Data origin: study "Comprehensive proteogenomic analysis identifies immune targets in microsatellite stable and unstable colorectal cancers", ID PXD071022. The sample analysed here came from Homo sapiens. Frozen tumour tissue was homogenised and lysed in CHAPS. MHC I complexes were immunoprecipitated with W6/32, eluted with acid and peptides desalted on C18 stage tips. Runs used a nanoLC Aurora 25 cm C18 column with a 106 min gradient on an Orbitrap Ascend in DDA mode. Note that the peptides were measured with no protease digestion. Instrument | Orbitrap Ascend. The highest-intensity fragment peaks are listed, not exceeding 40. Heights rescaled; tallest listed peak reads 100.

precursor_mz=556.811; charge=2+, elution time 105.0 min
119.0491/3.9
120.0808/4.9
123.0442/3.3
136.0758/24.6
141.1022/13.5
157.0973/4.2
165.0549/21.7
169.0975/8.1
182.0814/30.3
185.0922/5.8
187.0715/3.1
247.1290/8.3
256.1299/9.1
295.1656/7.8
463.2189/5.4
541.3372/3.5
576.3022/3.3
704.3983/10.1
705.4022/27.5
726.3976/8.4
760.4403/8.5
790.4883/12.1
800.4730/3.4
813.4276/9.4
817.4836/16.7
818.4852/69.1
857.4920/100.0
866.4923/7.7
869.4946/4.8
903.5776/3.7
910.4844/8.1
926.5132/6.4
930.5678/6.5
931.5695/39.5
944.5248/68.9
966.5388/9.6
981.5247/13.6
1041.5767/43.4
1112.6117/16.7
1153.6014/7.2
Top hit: APSPLRLMDL - 0.99
Modifications: none
Calculated monoisotopic mass: 1111.6060 Da
Matched intensity: 49%
Backbone bonds with an ion: 6 of 9
Order not fixed by the main ion series: L5-M8
Explained peaks: [(141.1022, "a2"), (157.0973, "int. PS-CO"), (169.0975, "b2"), (185.0922, "int. PS"), (247.1290, "y2"), (256.1299, "b3"), (726.3976, "int. PLRLMD"), (760.4403, "y6"), (857.4920, "y7"), (866.4923, "b8"), (926.5132, "y8-H2O"), (944.5248, "y8"), (981.5247, "b9"), (1041.5767, "y9"), (1112.6117, "prec")]
Likely also present: KLLDAYLLY/2 at m/z 556.32, with y1 182.0814, y2 295.1656, b5 541.3372, b6 704.3983, b7 817.4836, b8 930.5678